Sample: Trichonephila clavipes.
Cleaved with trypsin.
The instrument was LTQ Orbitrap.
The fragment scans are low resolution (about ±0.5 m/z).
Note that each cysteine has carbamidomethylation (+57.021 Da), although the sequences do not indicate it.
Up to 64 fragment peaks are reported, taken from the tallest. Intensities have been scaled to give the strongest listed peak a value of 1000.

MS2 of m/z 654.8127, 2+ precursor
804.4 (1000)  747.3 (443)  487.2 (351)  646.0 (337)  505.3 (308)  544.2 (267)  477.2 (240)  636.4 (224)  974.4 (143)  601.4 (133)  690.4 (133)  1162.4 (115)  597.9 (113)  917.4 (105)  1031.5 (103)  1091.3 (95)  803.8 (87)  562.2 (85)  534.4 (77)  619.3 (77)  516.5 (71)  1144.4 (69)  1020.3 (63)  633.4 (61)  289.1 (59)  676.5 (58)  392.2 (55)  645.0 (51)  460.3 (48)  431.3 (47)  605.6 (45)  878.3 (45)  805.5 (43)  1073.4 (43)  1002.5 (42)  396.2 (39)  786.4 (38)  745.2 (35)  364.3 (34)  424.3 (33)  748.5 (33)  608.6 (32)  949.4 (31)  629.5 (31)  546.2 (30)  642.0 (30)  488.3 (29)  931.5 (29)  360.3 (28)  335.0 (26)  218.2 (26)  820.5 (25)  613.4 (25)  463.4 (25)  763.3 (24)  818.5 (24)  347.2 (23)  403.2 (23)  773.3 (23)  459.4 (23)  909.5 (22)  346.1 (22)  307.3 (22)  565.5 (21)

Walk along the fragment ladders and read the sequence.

The precursor at m/z 654.8127 with charge 2+ has a neutral mass of 1307.611 Da.

In the y series, reading runs from the C-terminus and begins at water plus a proton (19.018):
y2 218.2: +199.2 = perhaps A + K/Q (order unknown)
y3 289.1: +70.9 = A
y4 360.3: +71.2 = A
y5 431.3: +71.0 = A
y6 546.2: +114.9 = D
y7 633.4: +87.2 = S
y8 690.4: +57.0 = G
y9 747.3: +56.9 = G
y10 804.4: +57.1 = G
y11 917.4: +113.0 = L/I
y12 974.4: +57.0 = G
y13 1031.5: +57.1 = G
Subtracting the last y ion from MH+: 277.1 = perhaps N + Y (order unknown)

b series, N-terminal residue first, counted from a proton (1.007):
b ion 335.0: +334.0 = an unassigned stretch
b ion 392.2: +57.2 = G
b ion 505.3: +113.1 = L/I
b ion 562.2: +56.9 = G
b ion 619.3: +57.1 = G
b ion 763.3: +144.0 = perhaps G + S (order unknown)
b ion 878.3: +115.0 = D
b ion 949.4: +71.1 = A
b ion 1020.3: +70.9 = A
b ion 1091.3: +71.0 = A
b ion 1162.4: +71.1 = A
From the end of the b ladder to the whole peptide (MH+, less water): 128.2 = K/Q

Reading, N- to C-terminus: {277.1}GGLGGGSDAAAA(K/Q) (unresolved stretches are given as masses). Mass does not tell L from I, so L stands for either.

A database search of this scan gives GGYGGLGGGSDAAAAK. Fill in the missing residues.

Gap 277.1 -> GGY (277.106)
Its calculated mass is 1307.611 Da, and the precursor gives 1307.611.

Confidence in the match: 99%
Fragment annotation: 804.4: y10 | 747.3: y9 | 487.2: b6-H2O | 646.0: precursor-H2O++ | 505.3: b6 | 544.2: b7-H2O | 477.2: a6 | 974.4: y12 | 601.4: b8-H2O | 690.4: y8 | 1162.4: b15 | 597.9: y14++ | 917.4: y11 | 1031.5: y13 | 1091.3: b14 | 562.2: b7 | 534.4: a7 | 619.3: b8 | 1144.4: b15-H2O | 1020.3: b13 | 633.4: y7 | 289.1: y3 | 392.2: b5 | 431.3: y5 | 878.3: b11 | 805.5: y10 M+1 | 1073.4: b14-H2O | 1002.5: b13-H2O | 786.4: y10-H2O | 745.2: b10-H2O | 748.5: y9 M+1 | 949.4: b12 | 546.2: y6 | 488.3: b6-H2O M+1 | 360.3: y4 | 335.0: b4 | 218.2: y2 | 763.3: b10